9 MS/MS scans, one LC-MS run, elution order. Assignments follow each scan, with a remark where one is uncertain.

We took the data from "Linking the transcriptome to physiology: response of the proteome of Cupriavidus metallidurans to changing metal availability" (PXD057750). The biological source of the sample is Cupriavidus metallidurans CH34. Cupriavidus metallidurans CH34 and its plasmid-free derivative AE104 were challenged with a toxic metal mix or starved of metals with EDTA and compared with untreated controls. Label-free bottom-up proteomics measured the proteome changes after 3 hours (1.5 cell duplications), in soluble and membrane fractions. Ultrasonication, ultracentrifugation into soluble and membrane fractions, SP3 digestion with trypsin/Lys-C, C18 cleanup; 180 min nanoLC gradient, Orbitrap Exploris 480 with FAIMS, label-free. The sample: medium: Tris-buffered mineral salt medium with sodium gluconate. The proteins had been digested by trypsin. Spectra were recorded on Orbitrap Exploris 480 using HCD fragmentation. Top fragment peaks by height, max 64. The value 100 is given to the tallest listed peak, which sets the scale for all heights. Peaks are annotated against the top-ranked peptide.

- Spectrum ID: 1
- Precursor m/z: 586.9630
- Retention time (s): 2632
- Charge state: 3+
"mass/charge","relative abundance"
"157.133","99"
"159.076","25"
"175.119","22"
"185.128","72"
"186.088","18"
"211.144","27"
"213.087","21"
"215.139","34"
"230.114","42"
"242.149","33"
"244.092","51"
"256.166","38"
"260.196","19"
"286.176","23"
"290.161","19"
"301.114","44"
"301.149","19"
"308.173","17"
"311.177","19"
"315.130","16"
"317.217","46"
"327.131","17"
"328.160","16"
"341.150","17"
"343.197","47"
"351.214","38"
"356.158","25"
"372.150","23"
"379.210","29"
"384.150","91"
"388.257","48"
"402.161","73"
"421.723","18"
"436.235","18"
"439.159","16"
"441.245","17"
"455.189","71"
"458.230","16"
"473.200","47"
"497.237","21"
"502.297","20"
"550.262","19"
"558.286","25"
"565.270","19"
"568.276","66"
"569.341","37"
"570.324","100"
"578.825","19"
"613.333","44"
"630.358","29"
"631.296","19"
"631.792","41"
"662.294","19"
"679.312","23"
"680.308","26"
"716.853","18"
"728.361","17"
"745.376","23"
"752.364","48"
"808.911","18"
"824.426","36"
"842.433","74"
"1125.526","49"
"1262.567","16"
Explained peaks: 242.15 is int(IAG), 256.17 is b3, 260.20 is y2, 308.17 is int(GLH), 317.22 is y3, 379.21 is int(AGLH), 388.26 is y4, 421.72 is y8++, 455.19 is int(PDQN), 502.30 is y5, 565.27 is b12++, 613.33 is y6-NH3, 630.36 is y6, 631.79 is y12++, 716.85 is y14++, 728.36 is y7-NH3, 745.38 is y7, 752.36 is y15++, 808.91 is y16++, 824.43 is y8-H2O, 842.43 is y8, 1125.53 is y11, 1262.57 is y12
Possible sequences:
  AAIAGLHGEN[-17.0265]PDQNAGIK | 70%

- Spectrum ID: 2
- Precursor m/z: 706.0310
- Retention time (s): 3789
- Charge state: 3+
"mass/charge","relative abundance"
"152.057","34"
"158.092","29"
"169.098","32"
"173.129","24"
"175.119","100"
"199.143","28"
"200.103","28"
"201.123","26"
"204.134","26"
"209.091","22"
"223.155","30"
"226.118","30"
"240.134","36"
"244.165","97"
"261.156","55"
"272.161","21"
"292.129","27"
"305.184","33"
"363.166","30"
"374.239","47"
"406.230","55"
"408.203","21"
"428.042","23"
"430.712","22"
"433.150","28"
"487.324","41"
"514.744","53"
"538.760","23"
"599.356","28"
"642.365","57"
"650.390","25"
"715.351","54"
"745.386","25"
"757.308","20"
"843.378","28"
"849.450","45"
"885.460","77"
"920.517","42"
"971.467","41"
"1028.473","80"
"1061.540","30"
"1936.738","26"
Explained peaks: 226.12 is int(GPA), 240.13 is int(PAA), 244.17 is y4++, 261.16 is y2, 272.16 is b2, 363.17 is int(AQY), 374.24 is y3, 487.32 is y4, 514.74 is b9++, 650.39 is y5, 715.35 is b6, 885.46 is y16-H2O++, 920.52 is y8, 971.47 is b8, 1028.47 is b9
Possible sequences:
  [+57.0215]-TIGRDDQQGPAAAQYIINK | 35%
  TIGRDD[+57.0215]QQGPAAAQYIINK | 5%
  TIGRD[+57.0215]DQQGPAAAQYIINK | 5%
Too few site-determining ions to place the modification firmly.

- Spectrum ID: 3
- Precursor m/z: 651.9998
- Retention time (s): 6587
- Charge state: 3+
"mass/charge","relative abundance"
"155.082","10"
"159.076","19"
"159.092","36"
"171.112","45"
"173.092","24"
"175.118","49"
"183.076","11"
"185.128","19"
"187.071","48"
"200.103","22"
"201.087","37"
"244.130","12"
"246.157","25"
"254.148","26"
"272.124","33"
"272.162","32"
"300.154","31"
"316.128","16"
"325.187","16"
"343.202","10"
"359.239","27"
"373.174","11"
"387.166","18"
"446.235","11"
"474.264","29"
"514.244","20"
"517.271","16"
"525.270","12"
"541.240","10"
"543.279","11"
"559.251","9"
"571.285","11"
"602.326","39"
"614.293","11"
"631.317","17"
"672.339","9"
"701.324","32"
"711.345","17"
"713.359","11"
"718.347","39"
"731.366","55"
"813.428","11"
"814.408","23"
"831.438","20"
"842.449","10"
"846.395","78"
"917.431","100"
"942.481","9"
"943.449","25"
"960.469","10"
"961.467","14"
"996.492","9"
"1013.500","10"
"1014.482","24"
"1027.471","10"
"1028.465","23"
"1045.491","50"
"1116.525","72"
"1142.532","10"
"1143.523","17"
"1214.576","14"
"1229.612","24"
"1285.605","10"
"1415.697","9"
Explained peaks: -
Possible sequences: unidentified

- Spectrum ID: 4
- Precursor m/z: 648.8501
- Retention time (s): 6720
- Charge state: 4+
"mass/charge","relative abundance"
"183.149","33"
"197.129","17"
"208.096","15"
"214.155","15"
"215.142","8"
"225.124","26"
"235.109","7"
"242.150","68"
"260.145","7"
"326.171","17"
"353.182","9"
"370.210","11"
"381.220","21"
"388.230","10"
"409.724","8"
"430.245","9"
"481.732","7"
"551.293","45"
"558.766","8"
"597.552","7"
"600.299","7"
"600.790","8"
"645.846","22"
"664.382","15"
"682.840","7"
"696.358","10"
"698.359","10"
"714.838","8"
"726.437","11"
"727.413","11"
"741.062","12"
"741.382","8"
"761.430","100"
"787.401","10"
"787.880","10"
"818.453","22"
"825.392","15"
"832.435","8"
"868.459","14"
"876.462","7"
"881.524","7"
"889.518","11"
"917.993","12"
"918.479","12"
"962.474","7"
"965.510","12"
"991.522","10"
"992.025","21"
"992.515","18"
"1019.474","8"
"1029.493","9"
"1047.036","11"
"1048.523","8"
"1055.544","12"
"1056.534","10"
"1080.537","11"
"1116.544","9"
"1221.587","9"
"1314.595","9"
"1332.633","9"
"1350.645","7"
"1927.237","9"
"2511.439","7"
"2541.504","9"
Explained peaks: 214.16 is a2, 225.12 is b2-NH3, 235.11 is int(YA), 242.15 is b2, 260.15 is int(MK), 370.21 is int(QLQ), 381.22 is y7++, 388.23 is y4, 551.29 is y5, 664.38 is y6, 741.38 is b6-NH3, 761.43 is y7, 868.46 is y15++, 889.52 is y8, 917.99 is y16++, 991.52 is y17++, 992.03 is y17++ isotope, 1047.04 is y18-NH3++, 1055.54 is y18++
Possible sequences:
  LQLQQFVYH[+57.0215]SGTLMKPIYAAAR | 20%
  LQLQQFVYHSGTLMK[+57.0215]PIYAAAR | 10%
  LQLQQFVYHSGTLM[+57.0215]KPIYAAAR | 5%
Too few site-determining ions to place the modification firmly.

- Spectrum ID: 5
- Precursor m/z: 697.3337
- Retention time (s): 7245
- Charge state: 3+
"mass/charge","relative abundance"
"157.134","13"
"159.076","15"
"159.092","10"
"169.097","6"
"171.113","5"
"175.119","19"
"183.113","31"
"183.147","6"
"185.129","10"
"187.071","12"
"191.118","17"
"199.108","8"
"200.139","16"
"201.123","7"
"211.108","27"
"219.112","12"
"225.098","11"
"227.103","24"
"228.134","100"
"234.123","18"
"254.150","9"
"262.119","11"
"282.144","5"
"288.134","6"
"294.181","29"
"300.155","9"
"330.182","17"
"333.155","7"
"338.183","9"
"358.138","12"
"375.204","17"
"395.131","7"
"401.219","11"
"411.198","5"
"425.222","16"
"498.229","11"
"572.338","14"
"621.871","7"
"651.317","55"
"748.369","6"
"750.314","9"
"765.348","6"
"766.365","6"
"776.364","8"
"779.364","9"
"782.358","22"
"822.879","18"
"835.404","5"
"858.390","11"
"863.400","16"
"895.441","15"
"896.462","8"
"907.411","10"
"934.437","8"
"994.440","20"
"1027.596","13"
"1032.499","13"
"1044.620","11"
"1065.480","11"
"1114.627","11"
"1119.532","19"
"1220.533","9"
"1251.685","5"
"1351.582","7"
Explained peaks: 159.08 is int(AS), 171.11 is int(GI), 183.11 is int(IS-H2O), 191.12 is int(FA-CO), 199.11 is int(PE-CO), 200.14 is a2, 201.12 is int(IS), 211.11 is b2-NH3, 219.11 is int(FA), 225.10 is int(SH), 227.10 is int(PE), 228.13 is b2, 234.12 is int(NF-CO), 262.12 is int(NF), 294.18 is y2, 333.16 is int(NFA), 338.18 is int(ISH), 375.20 is b3, 425.22 is y3, 651.32 is y5, 779.36 is y15++, 782.36 is y6, 822.88 is y16++, 895.44 is y7, 1032.50 is y8, 1119.53 is y9
Possible sequences:
  LNFASGGN[-17.0265]GGISHLMPEMFK | 70%

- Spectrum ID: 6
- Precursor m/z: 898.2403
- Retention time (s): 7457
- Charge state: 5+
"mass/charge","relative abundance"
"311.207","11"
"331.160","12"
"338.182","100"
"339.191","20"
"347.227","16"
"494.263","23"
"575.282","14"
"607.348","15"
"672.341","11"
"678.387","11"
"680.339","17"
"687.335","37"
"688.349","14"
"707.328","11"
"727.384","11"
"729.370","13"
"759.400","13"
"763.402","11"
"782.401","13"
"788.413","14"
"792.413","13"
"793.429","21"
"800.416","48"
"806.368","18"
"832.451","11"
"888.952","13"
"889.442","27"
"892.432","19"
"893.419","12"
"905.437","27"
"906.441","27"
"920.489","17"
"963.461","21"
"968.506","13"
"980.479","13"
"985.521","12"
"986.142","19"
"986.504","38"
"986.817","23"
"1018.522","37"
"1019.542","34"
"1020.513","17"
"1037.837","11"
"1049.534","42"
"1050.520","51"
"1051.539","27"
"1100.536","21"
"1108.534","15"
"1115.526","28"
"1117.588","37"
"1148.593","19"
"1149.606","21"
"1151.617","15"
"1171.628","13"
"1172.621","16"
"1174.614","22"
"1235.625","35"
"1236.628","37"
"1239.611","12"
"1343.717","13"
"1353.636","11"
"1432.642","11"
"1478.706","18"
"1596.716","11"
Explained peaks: 338.18 is y2, 680.34 is b14++, 687.34 is b7, 707.33 is y10-H2O++, 729.37 is y5, 782.40 is b8-H2O, 800.42 is b8, 892.43 is y6, 963.46 is y7, 968.51 is b10-H2O, 986.14 is y24+++, 986.50 is b10, 1100.54 is y8, 1115.53 is y17++, 1174.61 is b12, 1478.71 is y24++
Possible sequences:
  KADGSLDLVSTSNAATPLTTDAKPLLTC[+57.0215]DVW[+15.9949]EHAYYIDYR | 35%

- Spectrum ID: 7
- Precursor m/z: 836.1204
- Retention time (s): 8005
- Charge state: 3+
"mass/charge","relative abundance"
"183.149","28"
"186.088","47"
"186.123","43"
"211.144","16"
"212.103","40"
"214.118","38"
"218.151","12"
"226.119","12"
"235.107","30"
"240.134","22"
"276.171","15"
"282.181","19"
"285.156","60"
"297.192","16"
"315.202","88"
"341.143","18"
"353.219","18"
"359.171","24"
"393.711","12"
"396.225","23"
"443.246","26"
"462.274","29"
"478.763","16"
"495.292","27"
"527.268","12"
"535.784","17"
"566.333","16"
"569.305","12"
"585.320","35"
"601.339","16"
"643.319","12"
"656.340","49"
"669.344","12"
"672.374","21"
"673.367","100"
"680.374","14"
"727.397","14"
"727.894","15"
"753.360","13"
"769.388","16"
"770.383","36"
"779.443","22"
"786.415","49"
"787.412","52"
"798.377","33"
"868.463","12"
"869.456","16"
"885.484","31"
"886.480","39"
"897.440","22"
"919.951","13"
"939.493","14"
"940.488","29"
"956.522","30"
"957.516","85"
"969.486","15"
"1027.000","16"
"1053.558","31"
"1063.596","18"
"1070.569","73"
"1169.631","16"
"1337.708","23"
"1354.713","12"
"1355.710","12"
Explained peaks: -
Possible sequences: unassigned

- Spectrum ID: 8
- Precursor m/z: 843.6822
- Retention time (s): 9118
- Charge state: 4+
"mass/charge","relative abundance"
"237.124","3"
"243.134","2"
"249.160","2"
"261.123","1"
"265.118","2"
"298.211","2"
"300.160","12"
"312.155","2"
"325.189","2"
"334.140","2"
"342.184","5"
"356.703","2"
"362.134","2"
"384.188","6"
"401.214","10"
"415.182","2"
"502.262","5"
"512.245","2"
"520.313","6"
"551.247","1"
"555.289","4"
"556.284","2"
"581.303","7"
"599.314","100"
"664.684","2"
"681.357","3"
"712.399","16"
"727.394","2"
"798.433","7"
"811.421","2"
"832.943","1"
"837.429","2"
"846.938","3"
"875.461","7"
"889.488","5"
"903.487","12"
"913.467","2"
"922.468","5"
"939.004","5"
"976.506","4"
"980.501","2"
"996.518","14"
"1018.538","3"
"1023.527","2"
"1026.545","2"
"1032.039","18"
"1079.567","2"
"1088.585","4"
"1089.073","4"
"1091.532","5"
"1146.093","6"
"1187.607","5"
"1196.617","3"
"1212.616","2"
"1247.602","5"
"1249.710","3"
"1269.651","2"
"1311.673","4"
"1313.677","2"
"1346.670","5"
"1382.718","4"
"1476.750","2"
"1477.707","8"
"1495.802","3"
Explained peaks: -
Possible sequences: no peptide assigned

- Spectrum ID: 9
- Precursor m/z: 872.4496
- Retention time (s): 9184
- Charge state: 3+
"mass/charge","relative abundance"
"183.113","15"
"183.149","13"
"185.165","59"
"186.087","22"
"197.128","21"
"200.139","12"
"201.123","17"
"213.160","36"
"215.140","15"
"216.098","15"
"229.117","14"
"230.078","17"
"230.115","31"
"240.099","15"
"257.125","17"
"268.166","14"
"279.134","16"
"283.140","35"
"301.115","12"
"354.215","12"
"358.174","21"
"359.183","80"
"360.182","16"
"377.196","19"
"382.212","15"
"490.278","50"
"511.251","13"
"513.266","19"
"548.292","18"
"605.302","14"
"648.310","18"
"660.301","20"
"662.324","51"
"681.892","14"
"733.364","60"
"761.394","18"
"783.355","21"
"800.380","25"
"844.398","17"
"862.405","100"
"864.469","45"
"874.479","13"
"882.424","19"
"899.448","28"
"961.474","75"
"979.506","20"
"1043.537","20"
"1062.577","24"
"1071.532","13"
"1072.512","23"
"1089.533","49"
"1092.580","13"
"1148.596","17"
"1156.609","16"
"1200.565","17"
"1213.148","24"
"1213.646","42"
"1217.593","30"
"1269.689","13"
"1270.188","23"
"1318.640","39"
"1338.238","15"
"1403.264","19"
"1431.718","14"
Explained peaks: 185.17 is a2, 186.09 is int(NA), 197.13 is int(LT-H2O), 201.12 is int(EV-CO), 213.16 is b2, 215.14 is int(LT), 229.12 is int(EV), 230.08 is int(DN), 230.12 is int(TQ), 257.13 is int(QQ), 301.12 is int(DNA), 358.17 is int(TQQ), 359.18 is y2-H2O, 377.20 is y2, 490.28 is y3, 513.27 is b5, 605.30 is y4, 662.32 is y5, 733.36 is y6, 783.36 is b8-NH3, 800.38 is b8, 844.40 is y7-H2O, 862.41 is y7, 882.42 is b9-NH3, 899.45 is b9, 961.47 is y8, 1071.53 is y9-H2O, 1072.51 is y9-NH3, 1089.53 is y9, 1200.57 is y10-NH3, 1217.59 is y10, 1318.64 is y11, 1431.72 is y12
Possible sequences:
  IVDNATGEVLTALTQQVEAGDIW[+15.9949]R | 75%